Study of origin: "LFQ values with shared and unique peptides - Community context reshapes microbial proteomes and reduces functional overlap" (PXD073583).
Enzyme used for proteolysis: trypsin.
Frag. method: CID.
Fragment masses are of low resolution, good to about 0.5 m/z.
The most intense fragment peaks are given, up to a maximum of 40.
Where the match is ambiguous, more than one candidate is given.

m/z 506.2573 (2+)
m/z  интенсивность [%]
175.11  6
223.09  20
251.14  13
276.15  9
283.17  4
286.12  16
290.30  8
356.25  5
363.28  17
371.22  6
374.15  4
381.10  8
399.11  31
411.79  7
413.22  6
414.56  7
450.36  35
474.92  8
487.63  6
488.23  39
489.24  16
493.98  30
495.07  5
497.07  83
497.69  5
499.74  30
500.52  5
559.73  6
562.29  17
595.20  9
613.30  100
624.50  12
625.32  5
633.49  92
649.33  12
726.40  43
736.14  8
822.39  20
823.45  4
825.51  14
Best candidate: ADVIYSSTR, 99%
Modifications: none; Molecular formula: C43H70N12O16; Calculated monoisotopic mass: 1010.5033 Da; Error: -3.2 ppm; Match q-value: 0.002; Protein match: Threonine synthase (SAMN02745229_03734, A0A1M6EI46); Location: 2-10; Protein's organism: Butyrivibrio fibrisolvens; Order not fixed by the main ion series: A1-D2
Fragment assignments: y1 at 175.11; y2 at 276.15; b3 at 286.12; y3 at 363.28; a4 at 371.22; b4 at 399.11; y7 2+ at 413.22; y4 at 450.36; precursor-H2O 2+ at 497.07; b5 at 562.29; y5-H2O at 595.20; y5 at 613.30; b6 at 649.33; y6 at 726.40; y7 at 825.51